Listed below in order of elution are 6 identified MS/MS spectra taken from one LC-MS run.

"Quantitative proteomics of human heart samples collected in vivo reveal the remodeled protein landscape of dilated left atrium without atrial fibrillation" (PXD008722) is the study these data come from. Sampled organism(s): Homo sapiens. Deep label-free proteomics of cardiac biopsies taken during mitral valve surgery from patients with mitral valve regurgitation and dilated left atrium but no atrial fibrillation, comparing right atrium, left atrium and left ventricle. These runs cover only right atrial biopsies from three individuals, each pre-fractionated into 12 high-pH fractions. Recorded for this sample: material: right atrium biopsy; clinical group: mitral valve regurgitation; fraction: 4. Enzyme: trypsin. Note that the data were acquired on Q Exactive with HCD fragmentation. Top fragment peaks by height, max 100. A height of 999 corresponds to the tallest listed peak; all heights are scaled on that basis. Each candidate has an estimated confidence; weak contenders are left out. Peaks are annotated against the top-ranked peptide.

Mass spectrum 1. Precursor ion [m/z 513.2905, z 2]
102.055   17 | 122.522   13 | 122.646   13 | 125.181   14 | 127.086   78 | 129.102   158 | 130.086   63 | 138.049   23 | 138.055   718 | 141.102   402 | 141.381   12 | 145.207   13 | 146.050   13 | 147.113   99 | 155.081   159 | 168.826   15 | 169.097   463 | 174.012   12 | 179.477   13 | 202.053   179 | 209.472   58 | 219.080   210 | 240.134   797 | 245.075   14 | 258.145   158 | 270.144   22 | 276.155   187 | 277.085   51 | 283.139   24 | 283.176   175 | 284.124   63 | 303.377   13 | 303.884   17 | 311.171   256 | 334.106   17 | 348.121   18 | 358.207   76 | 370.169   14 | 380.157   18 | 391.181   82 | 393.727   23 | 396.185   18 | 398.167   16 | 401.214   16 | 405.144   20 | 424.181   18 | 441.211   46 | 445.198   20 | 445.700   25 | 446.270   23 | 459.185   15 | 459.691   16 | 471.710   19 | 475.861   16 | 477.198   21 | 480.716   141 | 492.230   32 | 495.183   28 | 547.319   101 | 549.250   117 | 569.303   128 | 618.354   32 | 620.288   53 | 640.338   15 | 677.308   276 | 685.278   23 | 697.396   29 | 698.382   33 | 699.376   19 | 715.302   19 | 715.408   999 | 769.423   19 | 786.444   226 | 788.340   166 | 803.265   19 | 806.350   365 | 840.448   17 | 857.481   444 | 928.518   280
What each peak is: 147.113 [y1] | 446.270 [y4] | 547.319 [y5] | 618.354 [y6] | 715.408 [y7] | 358.207 [y7++] | 786.444 [y8] | 393.727 [y8++] | 857.481 [y9] | 928.518 [y10] | 169.097 [b2] | 240.134 [b3] | 311.171 [b4] | 129.102 [y1-H2O] | 130.086 [y1-NH3] | 697.396 [y7-H2O] | 698.382 [y7-NH3] | 769.423 [y8-NH3] | 840.448 [y9-NH3] | 141.102 [a2] | 283.176 [a4] | 270.144 [int. PAT] | 401.214 [int. TGNK] | 441.211 [int. PATGN] | 569.303 [int. PATGNK]
Shortlist:
#1 PAAAPATGNKK	secure, 99%

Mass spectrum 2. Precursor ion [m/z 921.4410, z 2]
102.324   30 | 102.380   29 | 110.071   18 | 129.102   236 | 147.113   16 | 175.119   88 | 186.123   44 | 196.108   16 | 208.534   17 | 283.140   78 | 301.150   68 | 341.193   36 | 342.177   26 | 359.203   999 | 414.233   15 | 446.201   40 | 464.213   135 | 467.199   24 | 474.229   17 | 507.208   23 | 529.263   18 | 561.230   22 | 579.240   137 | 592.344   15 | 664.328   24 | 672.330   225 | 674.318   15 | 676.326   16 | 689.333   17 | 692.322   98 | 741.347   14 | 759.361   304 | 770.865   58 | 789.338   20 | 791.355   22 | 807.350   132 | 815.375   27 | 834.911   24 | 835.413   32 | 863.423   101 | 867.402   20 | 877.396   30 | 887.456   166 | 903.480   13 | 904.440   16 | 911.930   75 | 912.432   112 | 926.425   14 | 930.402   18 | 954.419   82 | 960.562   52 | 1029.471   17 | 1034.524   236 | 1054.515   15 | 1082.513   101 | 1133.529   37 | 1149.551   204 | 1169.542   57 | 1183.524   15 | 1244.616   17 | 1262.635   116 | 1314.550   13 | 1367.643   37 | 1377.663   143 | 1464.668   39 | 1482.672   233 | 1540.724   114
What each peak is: 175.119 [y1] | 359.203 [y3] | 474.229 [y4] | 672.330 [y6] | 759.361 [y7] | 887.456 [y8] | 1034.524 [y9] | 1149.551 [y10] | 1262.635 [y11] | 1377.663 [y12] | 689.333 [y12++] | 1540.724 [y13] | 770.865 [y13++] | 834.911 [y14++] | 863.423 [y15++] | 301.150 [b3] | 464.213 [b4] | 579.240 [b5] | 692.322 [b6] | 807.350 [b7] | 954.419 [b8] | 1082.513 [b9] | 1169.542 [b10] | 1367.643 [b12] | 1482.672 [b13] | 341.193 [y3-H2O] | 342.177 [y3-NH3] | 741.347 [y7-H2O] | 1244.616 [y11-H2O] | 283.140 [b3-H2O] | 446.201 [b4-H2O] | 561.230 [b5-H2O] | 674.318 [b6-H2O] | 789.338 [b7-H2O] | 1464.668 [b13-H2O] | 664.328 [a6] | 926.425 [a8] | 1054.515 [a9] | 911.930 [p-H2O++] | 912.432 [p-NH3++] | 186.123 [int. GK] | 414.233 [int. KSPT] | 507.208 [int. YDLD] | 835.413 [y14++ 13C]
Shortlist:
#1 DGKYDLDFKSPTDPSR picked at isotope +1	secure, 99%

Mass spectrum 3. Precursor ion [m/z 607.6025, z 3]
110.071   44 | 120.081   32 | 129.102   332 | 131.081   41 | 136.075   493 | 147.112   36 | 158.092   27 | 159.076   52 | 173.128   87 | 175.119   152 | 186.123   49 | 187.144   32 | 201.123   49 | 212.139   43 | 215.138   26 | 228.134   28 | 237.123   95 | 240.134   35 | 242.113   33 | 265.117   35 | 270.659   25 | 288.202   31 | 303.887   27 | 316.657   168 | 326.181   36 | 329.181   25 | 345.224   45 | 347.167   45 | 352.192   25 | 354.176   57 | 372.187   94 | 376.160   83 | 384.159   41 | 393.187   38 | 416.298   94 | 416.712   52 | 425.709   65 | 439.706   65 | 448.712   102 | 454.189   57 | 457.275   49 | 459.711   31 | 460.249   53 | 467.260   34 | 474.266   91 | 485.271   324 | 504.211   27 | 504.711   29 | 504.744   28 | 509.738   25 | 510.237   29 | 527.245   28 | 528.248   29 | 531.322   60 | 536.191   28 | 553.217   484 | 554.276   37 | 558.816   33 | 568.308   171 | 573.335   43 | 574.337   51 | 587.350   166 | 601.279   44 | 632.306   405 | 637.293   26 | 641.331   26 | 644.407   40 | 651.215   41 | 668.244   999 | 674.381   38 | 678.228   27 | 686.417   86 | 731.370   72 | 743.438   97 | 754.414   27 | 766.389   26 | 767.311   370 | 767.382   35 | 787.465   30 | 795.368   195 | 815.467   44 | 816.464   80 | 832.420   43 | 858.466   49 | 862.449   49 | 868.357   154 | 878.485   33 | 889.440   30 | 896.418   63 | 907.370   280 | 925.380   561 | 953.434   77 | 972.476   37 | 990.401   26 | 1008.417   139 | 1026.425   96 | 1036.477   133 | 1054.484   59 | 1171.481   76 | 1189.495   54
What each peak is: 175.119 [y1] | 393.187 [y2] | 553.217 [y3] | 668.244 [y4] | 767.311 [y5] | 384.159 [y5++] | 868.357 [y6] | 925.380 [y7] | 1026.425 [y8] | 1189.495 [y9] | 186.123 [b2] | 372.187 [b4] | 485.271 [b5] | 632.306 [b6] | 316.657 [b6++] | 795.368 [b7] | 896.418 [b8] | 448.712 [b8++] | 953.434 [b9] | 1054.484 [b10] | 158.092 [y1-NH3] | 376.160 [y2-NH3] | 536.191 [y3-NH3] | 651.215 [y4-NH3] | 907.370 [y7-H2O] | 454.189 [y7-H2O++] | 1008.417 [y8-H2O] | 504.711 [y8-H2O++] | 1171.481 [y9-H2O] | 240.134 [b3-NH3] | 120.081 [b3-H2O++] | 354.176 [b4-H2O] | 467.260 [b5-H2O] | 568.308 [b6-CH4SO] | 731.370 [b7-CH4SO] | 832.420 [b8-CH4SO] | 439.706 [b8-H2O++] | 889.440 [b9-CH4SO] | 1036.477 [b10-H2O] | 457.275 [a5] | 131.081 [int. TG-CO] | 159.076 [int. TG] | 173.128 [int. TV-CO] | 201.123 [int. TV] | 237.123 [int. YT-CO] | 265.117 [int. YT] | 136.075 [imm(Y)]
Shortlist:
#1 KGADIM[Oxidation]YTGTVDC[Carbamidomethyl]W[Dioxidation]R	probable, 90%

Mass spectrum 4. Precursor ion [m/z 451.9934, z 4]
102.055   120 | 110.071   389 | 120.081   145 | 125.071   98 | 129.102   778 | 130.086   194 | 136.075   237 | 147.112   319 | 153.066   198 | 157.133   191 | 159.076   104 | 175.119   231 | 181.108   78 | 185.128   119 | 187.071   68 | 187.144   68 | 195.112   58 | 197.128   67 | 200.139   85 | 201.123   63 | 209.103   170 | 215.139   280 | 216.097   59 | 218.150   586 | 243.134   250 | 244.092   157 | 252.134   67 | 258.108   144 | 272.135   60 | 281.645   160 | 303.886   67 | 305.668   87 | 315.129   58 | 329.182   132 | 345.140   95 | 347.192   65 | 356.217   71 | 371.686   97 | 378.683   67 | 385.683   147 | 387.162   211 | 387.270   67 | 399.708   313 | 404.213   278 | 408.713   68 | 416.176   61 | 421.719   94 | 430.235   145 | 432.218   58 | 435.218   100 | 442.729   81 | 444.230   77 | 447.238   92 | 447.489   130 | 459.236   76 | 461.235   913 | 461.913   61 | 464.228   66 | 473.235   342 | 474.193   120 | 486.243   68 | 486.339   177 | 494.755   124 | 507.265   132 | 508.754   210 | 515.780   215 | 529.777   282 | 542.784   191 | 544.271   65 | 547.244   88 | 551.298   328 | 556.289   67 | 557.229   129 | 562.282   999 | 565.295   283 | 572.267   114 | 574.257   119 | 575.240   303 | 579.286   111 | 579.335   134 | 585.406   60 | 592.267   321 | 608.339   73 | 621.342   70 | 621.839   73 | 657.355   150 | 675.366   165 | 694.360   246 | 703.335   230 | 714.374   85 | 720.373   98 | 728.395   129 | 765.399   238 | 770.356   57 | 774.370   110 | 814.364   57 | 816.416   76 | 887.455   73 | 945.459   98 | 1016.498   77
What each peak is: 147.112 [y1] | 218.150 [y2] | 347.192 [y3] | 404.213 [y4] | 461.235 [y5] | 562.282 [y6] | 281.645 [y6++] | 675.366 [y7] | 272.135 [b2] | 387.162 [b3] | 474.193 [b4] | 575.240 [b5] | 703.335 [b6] | 816.416 [b7] | 408.713 [b7++] | 945.459 [b8] | 473.235 [b8++] | 529.777 [b9++] | 565.295 [b10++] | 621.839 [b11++] | 129.102 [y1-H2O] | 130.086 [y1-NH3] | 200.139 [y2-H2O] | 201.123 [y2-NH3] | 329.182 [y3-H2O] | 544.271 [y6-H2O] | 657.355 [y7-H2O] | 728.395 [y8-H2O] | 557.229 [b5-H2O] | 399.708 [b7-H2O++] | 464.228 [b8-H2O++] | 556.289 [b10-H2O++] | 720.373 [b14-H2O++] | 547.244 [a5] | 447.238 [p-H2O++++] | 157.133 [int. LA-CO] | 159.076 [int. TG] | 185.128 [int. LA] | 187.071 [int. GE] | 187.144 [int. LT-CO] | 197.128 [int. LT-H2O] | 215.139 [int. LT] | 216.097 [int. TGG] | 243.134 [int. LE] | 244.092 [int. GGE] | 258.108 [int. GEA] | 315.129 [int. GGEA] | 345.140 [int. TGGE] | 356.217 [int. LEL] | 102.055 [imm(E)] | 447.489 [p-H2O++++ 13C]
Shortlist:
#1 RDDSTKLELALTGGEAK picked at isotope +1	secure, 99%

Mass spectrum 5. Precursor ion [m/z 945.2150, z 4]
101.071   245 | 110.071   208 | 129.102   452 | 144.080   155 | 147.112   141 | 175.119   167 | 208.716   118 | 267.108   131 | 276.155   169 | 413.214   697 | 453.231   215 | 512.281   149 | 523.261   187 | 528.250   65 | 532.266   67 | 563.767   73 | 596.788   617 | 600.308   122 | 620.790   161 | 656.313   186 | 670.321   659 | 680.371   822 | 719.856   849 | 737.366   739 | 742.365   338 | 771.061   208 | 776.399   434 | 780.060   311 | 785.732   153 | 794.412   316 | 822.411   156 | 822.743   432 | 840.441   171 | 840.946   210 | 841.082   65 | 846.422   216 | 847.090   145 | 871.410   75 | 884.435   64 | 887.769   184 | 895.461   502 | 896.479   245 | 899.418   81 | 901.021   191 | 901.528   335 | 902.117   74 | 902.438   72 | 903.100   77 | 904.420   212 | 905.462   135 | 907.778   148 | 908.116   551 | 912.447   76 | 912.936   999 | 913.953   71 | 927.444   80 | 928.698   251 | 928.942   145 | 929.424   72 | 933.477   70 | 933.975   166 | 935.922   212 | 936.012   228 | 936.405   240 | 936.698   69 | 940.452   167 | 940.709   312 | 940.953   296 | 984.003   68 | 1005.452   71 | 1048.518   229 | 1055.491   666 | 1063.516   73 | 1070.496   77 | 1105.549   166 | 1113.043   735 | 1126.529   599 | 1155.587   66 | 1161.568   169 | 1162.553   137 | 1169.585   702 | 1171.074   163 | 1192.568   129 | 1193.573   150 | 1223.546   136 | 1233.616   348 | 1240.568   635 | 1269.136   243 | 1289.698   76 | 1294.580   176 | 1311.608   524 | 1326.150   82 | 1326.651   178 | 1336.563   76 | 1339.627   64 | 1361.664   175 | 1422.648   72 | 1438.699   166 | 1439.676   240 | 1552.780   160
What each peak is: 147.112 [y1] | 276.155 [y2] | 413.214 [y3] | 512.281 [y4] | 680.371 [y6] | 794.412 [y7] | 895.461 [y8] | 1055.491 [y9] | 528.250 [y9++] | 1126.529 [y10] | 563.767 [y10++] | 1240.568 [y11] | 620.790 [y11++] | 1311.608 [y12] | 656.313 [y12++] | 1439.676 [y13] | 600.308 [b5] | 737.366 [b6] | 905.462 [b8] | 453.231 [b8++] | 1063.516 [b10] | 532.266 [b10++] | 1192.568 [b11] | 596.788 [b11++] | 1339.627 [b12] | 670.321 [b12++] | 1438.699 [b13] | 719.856 [b13++] | 776.399 [b14++] | 840.441 [b15++] | 933.477 [b17++] | 984.003 [b18++] | 1048.518 [b19++] | 1113.043 [b20++] | 742.365 [b20+++] | 1169.585 [b21++] | 780.060 [b21+++] | 1233.616 [b22++] | 822.743 [b22+++] | 1269.136 [b23++] | 846.422 [b23+++] | 1326.150 [b24++] | 884.435 [b24+++] | 1361.664 [b25++] | 908.116 [b25+++] | 129.102 [y1-H2O] | 1223.546 [y11-NH3] | 1294.580 [y12-NH3] | 1422.648 [y13-NH3] | 523.261 [b10-H2O++] | 940.452 [p-H2O++++] | 940.709 [p-NH3++++] | 267.108 [int. EH] | 101.071 [imm(Q)] | 110.071 [imm(H)] | 840.946 [b15++ 13C] | 933.975 [b17++ 13C] | 940.953 [p-NH3++++ 13C] | 1193.573 [b11 13C] | 1326.651 [b24++ 13C]
Shortlist:
#1 SRVQEHPASAEFVLKGETEELQANAC[Carbamidomethyl]TNPAVHEK picked at isotope +1	secure, 99%

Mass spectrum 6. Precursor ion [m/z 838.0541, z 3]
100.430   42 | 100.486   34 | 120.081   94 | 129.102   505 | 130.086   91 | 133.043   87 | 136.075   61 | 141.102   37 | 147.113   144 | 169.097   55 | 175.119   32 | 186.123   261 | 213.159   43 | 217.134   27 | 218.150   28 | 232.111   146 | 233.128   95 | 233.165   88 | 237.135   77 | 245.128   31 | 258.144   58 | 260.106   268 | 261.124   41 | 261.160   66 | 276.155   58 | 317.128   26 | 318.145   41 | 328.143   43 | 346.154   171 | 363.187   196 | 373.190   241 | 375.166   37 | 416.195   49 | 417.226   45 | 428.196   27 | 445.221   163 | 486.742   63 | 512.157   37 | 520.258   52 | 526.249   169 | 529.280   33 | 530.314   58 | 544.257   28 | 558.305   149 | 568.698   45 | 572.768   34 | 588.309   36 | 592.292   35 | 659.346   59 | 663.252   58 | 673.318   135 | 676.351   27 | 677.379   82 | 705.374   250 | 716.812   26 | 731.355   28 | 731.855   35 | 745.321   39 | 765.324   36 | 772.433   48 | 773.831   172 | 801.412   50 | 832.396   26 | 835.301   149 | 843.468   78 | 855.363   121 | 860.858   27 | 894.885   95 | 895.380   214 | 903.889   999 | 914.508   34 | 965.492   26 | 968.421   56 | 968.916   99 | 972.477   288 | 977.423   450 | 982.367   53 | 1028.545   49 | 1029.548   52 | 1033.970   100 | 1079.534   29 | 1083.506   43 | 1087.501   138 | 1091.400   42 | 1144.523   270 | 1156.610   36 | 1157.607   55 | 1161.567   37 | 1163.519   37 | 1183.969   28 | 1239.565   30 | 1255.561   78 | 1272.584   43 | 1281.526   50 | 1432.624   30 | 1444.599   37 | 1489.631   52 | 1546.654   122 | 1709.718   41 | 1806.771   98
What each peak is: 147.113 [y1] | 276.155 [y2] | 363.187 [y3] | 526.249 [y4] | 673.318 [y5] | 801.412 [y6] | 972.477 [y8] | 486.742 [y8++] | 1087.501 [y9] | 544.257 [y9++] | 1144.523 [y10] | 572.768 [y10++] | 1272.584 [y11] | 1432.624 [y12] | 716.812 [y12++] | 1489.631 [y13] | 745.321 [y13++] | 1546.654 [y14] | 773.831 [y14++] | 1709.718 [y15] | 855.363 [y15++] | 1806.771 [y16] | 903.889 [y16++] | 977.423 [y17++] | 1033.970 [y18++] | 1083.506 [y19++] | 1163.519 [y20++] | 186.123 [b2] | 346.154 [b3] | 445.221 [b4] | 558.305 [b5] | 705.374 [b6] | 965.492 [b8] | 1079.534 [b10] | 1239.565 [b11] | 129.102 [y1-H2O] | 130.086 [y1-NH3] | 258.144 [y2-H2O] | 1255.561 [y11-NH3] | 765.324 [y14-NH3++] | 894.885 [y16-H2O++] | 895.380 [y16-NH3++] | 968.421 [y17-H2O++] | 968.916 [y17-NH3++] | 169.097 [b2-NH3] | 328.143 [b3-H2O] | 428.196 [b4-NH3] | 417.226 [a4] | 530.314 [a5] | 677.379 [a6] | 213.159 [int. VL] | 217.134 [int. FP-CO] | 232.111 [int. C[Carbamidomethyl]V-CO] | 233.128 [int. PY-CO] | 233.165 [int. LF-CO] | 245.128 [int. FP] | 260.106 [int. C[Carbamidomethyl]V] | 261.124 [int. PY] | 261.160 [int. LF] | 318.145 [int. PYG] | 373.190 [int. C[Carbamidomethyl]VL] | 375.166 [int. PYGG] | 520.258 [int. C[Carbamidomethyl]VLF] | 663.252 [int. PYGGC[Carbamidomethyl]Q] | 120.081 [imm(F)] | 133.043 [imm(C(cam))] | 136.075 [imm(Y)]
Shortlist:
#1 GKC[Carbamidomethyl]VLFPYGGC[Carbamidomethyl]QGN[Deamidated]GNKFYSEK picked at isotope +1	probable, 90%